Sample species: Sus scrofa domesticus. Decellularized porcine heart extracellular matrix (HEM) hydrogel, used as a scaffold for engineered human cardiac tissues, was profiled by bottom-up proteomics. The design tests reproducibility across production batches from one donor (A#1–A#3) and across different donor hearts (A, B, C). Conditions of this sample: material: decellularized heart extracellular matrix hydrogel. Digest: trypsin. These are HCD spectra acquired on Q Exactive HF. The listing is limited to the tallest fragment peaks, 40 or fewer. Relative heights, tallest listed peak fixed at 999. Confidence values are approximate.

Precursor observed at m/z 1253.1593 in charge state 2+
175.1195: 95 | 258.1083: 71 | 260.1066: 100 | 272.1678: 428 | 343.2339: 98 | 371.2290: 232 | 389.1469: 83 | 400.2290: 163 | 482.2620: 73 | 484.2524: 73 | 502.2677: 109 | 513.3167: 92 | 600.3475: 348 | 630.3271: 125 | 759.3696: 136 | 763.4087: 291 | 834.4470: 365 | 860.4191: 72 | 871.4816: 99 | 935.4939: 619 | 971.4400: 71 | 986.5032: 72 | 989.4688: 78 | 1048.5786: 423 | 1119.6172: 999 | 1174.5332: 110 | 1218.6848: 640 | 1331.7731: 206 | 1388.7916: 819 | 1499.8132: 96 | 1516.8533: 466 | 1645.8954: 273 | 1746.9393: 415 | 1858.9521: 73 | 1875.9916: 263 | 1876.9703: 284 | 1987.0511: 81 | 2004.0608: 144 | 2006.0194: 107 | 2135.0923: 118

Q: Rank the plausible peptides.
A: TGLVMQETEQGLVALTAYSLQPR
Reliability: 99%

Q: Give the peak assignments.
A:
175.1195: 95 y1 | 258.1083: 71 internal-QE | 260.1066: 100 internal-MQ | 272.1678: 428 y2 | 343.2339: 98 a4 | 371.2290: 232 b4 | 389.1469: 83 internal-MQE | 400.2290: 163 y3 | 482.2620: 73 ? | 484.2524: 73 b5-H2O | 502.2677: 109 b5 | 513.3167: 92 y4 | 600.3475: 348 y5 | 630.3271: 125 b6 | 759.3696: 136 b7 | 763.4087: 291 y6 | 834.4470: 365 y7 | 860.4191: 72 b8 | 871.4816: 99 ? | 935.4939: 619 y8 | 971.4400: 71 b9-H2O | 986.5032: 72 ? | 989.4688: 78 b9 | 1048.5786: 423 y9 | 1119.6172: 999 y10 | 1174.5332: 110 b11 | 1218.6848: 640 y11 | 1331.7731: 206 y12 | 1388.7916: 819 y13 | 1499.8132: 96 y14-NH3 | 1516.8533: 466 y14 | 1645.8954: 273 y15 | 1746.9393: 415 y16 | 1858.9521: 73 y17-NH3 | 1875.9916: 263 y17 | 1876.9703: 284 ? | 1987.0511: 81 ? | 2004.0608: 144 y18 | 2006.0194: 107 ? | 2135.0923: 118 y19

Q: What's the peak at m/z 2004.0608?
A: m/z 2004.0608 corresponds to y18, i.e. the last 18 residues (QETEQGLVALTAYSLQPR), charge 1+.

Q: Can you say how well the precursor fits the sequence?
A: The error is +3.8 ppm relative to the theoretical m/z of 1253.1545.